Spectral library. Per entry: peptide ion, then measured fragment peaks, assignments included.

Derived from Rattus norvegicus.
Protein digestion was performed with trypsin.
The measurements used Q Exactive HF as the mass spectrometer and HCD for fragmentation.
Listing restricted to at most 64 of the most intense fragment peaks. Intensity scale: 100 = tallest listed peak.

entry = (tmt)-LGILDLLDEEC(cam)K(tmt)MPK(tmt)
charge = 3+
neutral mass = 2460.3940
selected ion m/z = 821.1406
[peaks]
(107.967;11)
(120.081;26)
(136.076;14)
(159.092;10)
(166.087;16)
(175.072;12)
(216.098;12)
(230.170;100) = tag ion
(253.119;11)
(304.314;10)
(311.164;17)
(315.262;14) = a1
(343.254;30) = b1
(376.276;54) = y1
(377.239;18)
(394.198;17)
(439.186;18)
(463.312;12)
(473.329;80) = y2
(475.346;12)
(493.268;29)
(513.360;15) = b3
(529.261;42)
(555.840;11)
(573.817;13)
(576.393;10)
(585.359;13)
(586.812;46)
(595.817;41)
(604.372;9) = y3
(610.345;10)
(618.385;15)
(654.430;10)
(687.319;14)
(690.379;41) = y7^2
(698.444;43)
(708.404;22)
(741.469;37) = b5
(752.429;11)
(793.451;12)
(804.436;10) = y9^2
(805.436;13)
(815.458;11) = parent-NH3^3
(849.466;23)
(860.975;23) = y10^2
(862.456;23)
(917.511;20)
(918.521;41)
(962.550;21)
(975.029;14) = y12^2
(975.532;42)
(995.555;16)
(1031.600;11)
(1060.081;16) = y14^2
(1082.660;23) = b8
(1089.593;12)
(1136.616;12)
(1146.632;25)
(1152.138;18)
(1152.659;36)
(1153.139;57)
(1172.619;16)
(1190.630;17)
(1266.582;11)
Assignment confidence: 99%

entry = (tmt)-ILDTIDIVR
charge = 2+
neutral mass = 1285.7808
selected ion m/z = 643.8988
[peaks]
(101.071;6)
(102.056;6)
(110.072;8)
(113.072;11)
(115.087;11)
(116.071;5)
(120.081;25)
(136.075;7)
(158.093;10) = y1-NH3
(173.150;8)
(175.119;100) = y1
(175.157;7)
(212.067;10)
(212.140;11)
(229.119;7) = internal-LD
(230.097;6)
(230.171;77) = tag ion
(240.135;14)
(248.181;19)
(257.163;14) = y2-NH3
(258.089;16)
(271.179;5)
(297.157;8)
(304.287;8)
(304.326;5)
(315.261;27) = a1
(325.153;9)
(343.254;37) = b1
(370.248;8) = y3-NH3
(376.276;50)
(387.271;96) = y3
(456.342;12) = b2
(458.309;48)
(471.313;7)
(489.362;7)
(571.367;55) = b3
(573.341;6)
(599.382;20)
(621.889;8)
(627.349;5)
(672.413;21) = b4
(688.908;8)
(693.385;6)
(712.475;5)
(716.432;52) = y6
(746.448;5)
(762.434;6)
(785.504;8) = b5
(831.459;12) = y7
(892.459;12)
(899.530;6)
(900.527;92) = b6
(944.541;40) = y8
(945.558;13)
(963.503;11)
(982.083;9)
(1013.611;19) = b7
(1014.601;7)
(1057.630;13)
(1058.614;10)
(1112.668;14) = b8
(1128.661;13)
(1129.667;38)
(1132.675;23)
Assignment confidence: 99%